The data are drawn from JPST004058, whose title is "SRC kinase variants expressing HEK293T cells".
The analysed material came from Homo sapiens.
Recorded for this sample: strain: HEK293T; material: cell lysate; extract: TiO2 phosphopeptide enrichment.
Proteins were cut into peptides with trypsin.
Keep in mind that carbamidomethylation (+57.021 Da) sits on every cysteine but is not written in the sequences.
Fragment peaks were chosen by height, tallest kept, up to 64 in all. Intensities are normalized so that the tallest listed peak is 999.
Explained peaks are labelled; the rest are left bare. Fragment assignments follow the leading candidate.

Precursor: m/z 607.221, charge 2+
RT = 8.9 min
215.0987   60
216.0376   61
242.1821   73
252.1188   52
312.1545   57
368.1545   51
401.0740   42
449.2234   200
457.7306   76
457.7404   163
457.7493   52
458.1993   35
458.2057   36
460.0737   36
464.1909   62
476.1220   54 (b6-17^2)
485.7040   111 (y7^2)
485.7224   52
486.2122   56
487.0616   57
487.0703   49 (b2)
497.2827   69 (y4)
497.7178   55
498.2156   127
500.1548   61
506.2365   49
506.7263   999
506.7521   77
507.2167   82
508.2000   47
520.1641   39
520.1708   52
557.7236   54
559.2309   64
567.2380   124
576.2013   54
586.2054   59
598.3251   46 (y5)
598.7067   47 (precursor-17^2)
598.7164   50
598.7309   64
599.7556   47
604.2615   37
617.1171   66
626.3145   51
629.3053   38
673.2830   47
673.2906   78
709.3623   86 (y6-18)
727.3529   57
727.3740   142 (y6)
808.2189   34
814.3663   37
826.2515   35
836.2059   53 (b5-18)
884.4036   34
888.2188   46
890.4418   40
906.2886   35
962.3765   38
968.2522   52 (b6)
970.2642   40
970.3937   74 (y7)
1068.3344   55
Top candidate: Y[Phospho]Y[Phospho]ETHNVK
Reliability: secure
Modifications: phosphorylation on Y1 and phosphorylation on Y2 | Molecular formula: C48H70N12O21P2 | Theoretical neutral mass: 1212.4254 Da | Backbone bonds with an ion: 5 of 7 | From protein: Nucleolar GTP-binding protein 2 (GNL2, Q13823)